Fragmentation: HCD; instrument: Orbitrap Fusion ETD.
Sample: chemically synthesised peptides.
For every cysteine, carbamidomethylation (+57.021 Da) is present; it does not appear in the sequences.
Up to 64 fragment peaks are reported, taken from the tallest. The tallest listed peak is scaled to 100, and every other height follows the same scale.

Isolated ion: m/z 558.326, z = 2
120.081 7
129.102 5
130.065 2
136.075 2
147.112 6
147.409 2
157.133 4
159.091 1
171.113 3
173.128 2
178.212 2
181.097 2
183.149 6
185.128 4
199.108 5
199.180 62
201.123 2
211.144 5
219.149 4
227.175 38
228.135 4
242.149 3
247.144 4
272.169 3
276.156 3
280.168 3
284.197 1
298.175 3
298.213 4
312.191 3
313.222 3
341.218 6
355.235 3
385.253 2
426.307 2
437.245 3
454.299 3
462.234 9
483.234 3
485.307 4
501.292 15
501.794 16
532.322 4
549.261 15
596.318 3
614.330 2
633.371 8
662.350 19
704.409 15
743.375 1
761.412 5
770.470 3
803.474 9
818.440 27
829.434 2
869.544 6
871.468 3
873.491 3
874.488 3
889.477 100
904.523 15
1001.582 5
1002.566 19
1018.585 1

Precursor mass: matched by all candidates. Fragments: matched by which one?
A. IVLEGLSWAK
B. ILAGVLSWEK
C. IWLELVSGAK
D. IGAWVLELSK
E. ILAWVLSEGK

The answer is B. b and y ions matched to peaks: 3 for A, 13 for B, 3 for C, 6 for D and 7 for E.

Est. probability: 99%
Marked peaks: 147.112 -> y1+, 276.156 -> y2+, 462.234 -> y3+, 549.261 -> y4+, 662.350 -> y5+, 761.412 -> y6+, 818.440 -> y7+, 889.477 -> y8+, 1002.566 -> y9+, 227.175 -> b2+, 298.213 -> b3+, 355.235 -> b4+, 454.299 -> b5+, 129.102 -> y1-H2O+, 871.468 -> y8-H2O+, 199.180 -> a2+, 426.307 -> a5+, 157.133 -> internal LA-CO, 173.128 -> internal LS-CO, 185.128 -> internal LA, 201.123 -> internal LS, 228.135 -> internal AGV, 242.149 -> internal LAG, 341.218 -> internal LAGV, 159.091 -> W immonium